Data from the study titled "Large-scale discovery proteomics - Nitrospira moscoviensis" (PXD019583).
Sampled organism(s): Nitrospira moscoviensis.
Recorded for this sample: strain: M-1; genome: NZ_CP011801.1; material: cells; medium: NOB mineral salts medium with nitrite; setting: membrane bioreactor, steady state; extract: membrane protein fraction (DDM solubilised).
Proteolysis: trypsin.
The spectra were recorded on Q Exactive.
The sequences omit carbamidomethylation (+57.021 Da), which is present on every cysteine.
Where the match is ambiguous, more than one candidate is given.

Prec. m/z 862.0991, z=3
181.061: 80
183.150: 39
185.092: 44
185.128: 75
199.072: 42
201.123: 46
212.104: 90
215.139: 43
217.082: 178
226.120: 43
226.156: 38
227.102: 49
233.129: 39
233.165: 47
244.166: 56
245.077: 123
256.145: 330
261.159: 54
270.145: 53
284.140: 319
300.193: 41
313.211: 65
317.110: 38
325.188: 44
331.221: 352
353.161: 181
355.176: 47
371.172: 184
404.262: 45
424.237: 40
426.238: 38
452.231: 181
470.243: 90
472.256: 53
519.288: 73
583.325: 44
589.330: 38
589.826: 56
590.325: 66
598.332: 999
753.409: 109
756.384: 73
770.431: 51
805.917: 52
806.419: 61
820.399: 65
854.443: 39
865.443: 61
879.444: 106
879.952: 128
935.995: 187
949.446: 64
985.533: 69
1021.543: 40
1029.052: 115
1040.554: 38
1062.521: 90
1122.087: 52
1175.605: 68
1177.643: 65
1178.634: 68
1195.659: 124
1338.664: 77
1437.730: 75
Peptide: DEPWSVIFVSNDPNLTPQVDRR (99%)
Error: +1.4 ppm
Share of listed intensity explained: 76%
Cleavages seen: 11 of 21
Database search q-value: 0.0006
From protein: Putative ABC-type transport system, ATPase and permease component (NITMOv2_4294, A0A0K2GIB1)
Species: Nitrospira moscoviensis
Order not fixed by the main ion series: D1-E2, S10-D12, P13-T16, P17-D20
Fragment ions:
ion	m/z
y10 2+	598.332
y2	331.221
internal PW-CO	256.145
internal PW	284.140
y16 2+	935.995
internal PWS	371.172
internal PWS-H2O	353.161
a2	217.082
y15 2+ 13C	879.952
y10	1195.659
b2	245.077
y18 2+	1029.052
y6-NH3	753.409
y15 2+	879.444
internal PN	212.104
internal PWSV	470.243
y13 2+	756.384
y17 2+	985.533
y10-NH3	1178.634
y10-NH3 2+ 13C	590.325
y10-H2O	1177.643
y2-H2O	313.211
y14 2+ 13C	806.419
y10-NH3 2+	589.826
internal IF	261.159
y19 2+	1122.087
y14 2+	805.917
y6	770.431
internal EP	227.102
internal IF-CO	233.165
internal PWSVI	583.325
internal PNL	325.188
internal LT	215.139
internal PQ	226.120
internal SVI	300.193
y7-NH3	854.443
y10-H2O 2+	589.330
internal PNLT	426.238
internal SND	317.110